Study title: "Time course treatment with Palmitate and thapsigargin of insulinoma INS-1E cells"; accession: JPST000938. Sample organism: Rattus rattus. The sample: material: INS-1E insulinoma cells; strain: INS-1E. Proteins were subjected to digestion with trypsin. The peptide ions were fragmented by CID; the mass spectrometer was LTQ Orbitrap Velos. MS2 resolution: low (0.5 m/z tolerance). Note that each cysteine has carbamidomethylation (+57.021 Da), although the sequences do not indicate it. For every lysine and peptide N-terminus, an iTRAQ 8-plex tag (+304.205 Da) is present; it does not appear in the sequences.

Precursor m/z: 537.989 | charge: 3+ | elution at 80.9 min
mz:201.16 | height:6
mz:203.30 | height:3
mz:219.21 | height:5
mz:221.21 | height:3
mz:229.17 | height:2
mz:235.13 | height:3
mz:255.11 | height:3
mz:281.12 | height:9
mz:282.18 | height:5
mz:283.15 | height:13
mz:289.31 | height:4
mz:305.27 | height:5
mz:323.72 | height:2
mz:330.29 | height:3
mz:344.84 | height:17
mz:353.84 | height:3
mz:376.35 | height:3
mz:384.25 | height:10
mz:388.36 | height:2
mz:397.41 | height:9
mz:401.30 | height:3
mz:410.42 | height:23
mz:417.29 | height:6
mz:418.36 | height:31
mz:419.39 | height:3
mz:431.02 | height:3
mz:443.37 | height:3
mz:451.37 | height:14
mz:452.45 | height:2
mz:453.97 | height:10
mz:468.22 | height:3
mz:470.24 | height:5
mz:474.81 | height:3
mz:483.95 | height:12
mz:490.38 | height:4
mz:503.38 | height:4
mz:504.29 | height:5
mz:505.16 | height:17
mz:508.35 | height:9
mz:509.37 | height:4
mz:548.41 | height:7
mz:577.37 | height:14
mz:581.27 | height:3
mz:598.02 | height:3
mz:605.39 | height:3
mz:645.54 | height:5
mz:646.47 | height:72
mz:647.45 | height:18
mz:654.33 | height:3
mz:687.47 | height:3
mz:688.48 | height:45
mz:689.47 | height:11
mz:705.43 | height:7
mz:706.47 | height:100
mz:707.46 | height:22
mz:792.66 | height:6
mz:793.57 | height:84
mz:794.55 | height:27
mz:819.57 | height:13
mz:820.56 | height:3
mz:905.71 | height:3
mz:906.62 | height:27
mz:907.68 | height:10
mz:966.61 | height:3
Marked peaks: 344.84 y4-H2O++ | 353.84 y4++ | 397.41 b4++ | 410.42 y5++ | 418.36 b1 | 419.39 b1 isotope | 451.37 y1 | 452.45 y1 isotope | 453.97 b5++ | 483.95 y6++ | 490.38 y2-H2O | 503.38 a2 | 508.35 y2 | 577.37 y3 | 598.02 y8++ | 646.47 b3 | 647.45 b3 isotope | 706.47 y4 | 707.46 y4 isotope | 793.57 b4 | 794.55 b4 isotope | 819.57 y5 | 820.56 y5 isotope | 906.62 b5 | 907.68 b5 isotope | 966.61 y6
Putative peptide: LIDFLES[Dehydrated]GK
Estimated confidence: 0.85
Could also be: n/a
Modified residues: dehydration on S7 | Monoisotopic mass: 1610.9493 Da | Matched intensity: 71% | Backbone bonds with an ion: 7 of 8 | Protein: RNA helicase (Ddx17, A6HSS3) | Protein positions: 226-234 | Neutral mass: 1610.945 Da | Order not shown by the fragments: I2-D3